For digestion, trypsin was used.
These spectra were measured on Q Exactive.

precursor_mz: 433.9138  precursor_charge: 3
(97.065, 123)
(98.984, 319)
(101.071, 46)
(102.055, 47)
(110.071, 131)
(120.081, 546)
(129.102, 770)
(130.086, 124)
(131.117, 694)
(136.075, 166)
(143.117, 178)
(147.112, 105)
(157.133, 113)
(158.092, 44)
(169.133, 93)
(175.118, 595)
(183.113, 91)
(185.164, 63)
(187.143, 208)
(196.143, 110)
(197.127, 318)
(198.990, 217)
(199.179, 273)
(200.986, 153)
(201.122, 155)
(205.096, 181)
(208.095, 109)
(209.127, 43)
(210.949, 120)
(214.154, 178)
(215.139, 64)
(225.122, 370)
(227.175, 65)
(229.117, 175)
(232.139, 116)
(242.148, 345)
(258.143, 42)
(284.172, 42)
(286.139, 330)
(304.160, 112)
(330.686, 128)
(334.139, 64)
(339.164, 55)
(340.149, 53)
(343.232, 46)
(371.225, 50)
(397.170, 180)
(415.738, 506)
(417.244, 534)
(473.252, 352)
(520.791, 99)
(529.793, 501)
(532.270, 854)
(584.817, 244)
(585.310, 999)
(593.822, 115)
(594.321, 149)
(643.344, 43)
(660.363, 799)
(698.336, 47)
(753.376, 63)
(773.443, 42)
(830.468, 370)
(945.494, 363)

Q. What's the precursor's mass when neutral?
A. The value is 1298.720 Da, the product of (m/z − 1.00728) and 3.

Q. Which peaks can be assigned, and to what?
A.
101.07 immonium Q
102.06 immonium E
158.09 y1-NH3
175.12 y1
201.12 internal LD-CO
209.13 y3^2+
214.15 a2
225.12 b2-NH3
229.12 internal LD
242.15 b2
286.14 internal LDG
304.16 y2
330.69 y5^2+
415.74 y7^2+
417.24 y3
473.25 y8^2+
520.79 y9-H2O^2+
529.79 y9^2+
532.27 y4
584.82 y10-H2O^2+
585.31 y10-NH3^2+
593.82 y10^2+
594.32 y10^2+ isotope
643.34 y5-NH3
660.36 y5
773.44 y6
830.47 y7
945.49 y8

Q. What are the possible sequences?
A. LQLDGLKDIER, probability 99%

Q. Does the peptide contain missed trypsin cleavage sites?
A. 1 missed, following K7.